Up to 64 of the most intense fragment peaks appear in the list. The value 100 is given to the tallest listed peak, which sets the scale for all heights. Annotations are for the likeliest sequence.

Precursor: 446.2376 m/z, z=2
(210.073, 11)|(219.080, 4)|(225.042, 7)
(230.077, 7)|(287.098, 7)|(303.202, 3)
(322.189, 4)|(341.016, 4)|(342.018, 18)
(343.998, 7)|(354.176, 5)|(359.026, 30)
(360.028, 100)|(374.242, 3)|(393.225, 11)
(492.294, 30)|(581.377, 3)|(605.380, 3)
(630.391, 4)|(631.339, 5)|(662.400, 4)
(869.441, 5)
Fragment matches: 322.189 y2, 393.225 y3, 492.294 y4, 605.380 y5, 662.400 y6, 230.077 b3, 287.098 b4
Match: GGDGIVAFR
ID confidence: 0.99
Calculated monoisotopic mass: 890.4610 Da
Error: -0.4 ppm
Share of listed intensity explained: 24%
Bonds covered: 5 of 8
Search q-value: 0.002
Neutral mass: 890.461 Da
Residues the ladder does not order: G1-D3, F8-R9

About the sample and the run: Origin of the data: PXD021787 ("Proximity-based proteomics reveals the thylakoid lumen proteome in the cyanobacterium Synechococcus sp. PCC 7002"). Species listed for the study: Synechococcus sp. and Picosynechococcus sp. PCC 7002. Conditions of this sample: strain: PCC 7002; material: cells; medium: A+ medium, 37 °C, continuous light; treatment: biotin-phenol 2.5 mM 30 min then H2O2 10 mM 1 min (APEX2 labelling); extract: streptavidin enrichment of biotinylated proteins, on-bead trypsin digest. Peptides were produced with trypsin as the protease. Instrument: Q Exactive HF-X. Fragment m/z values are singly charged equivalents where a charge could be assigned, and as recorded otherwise.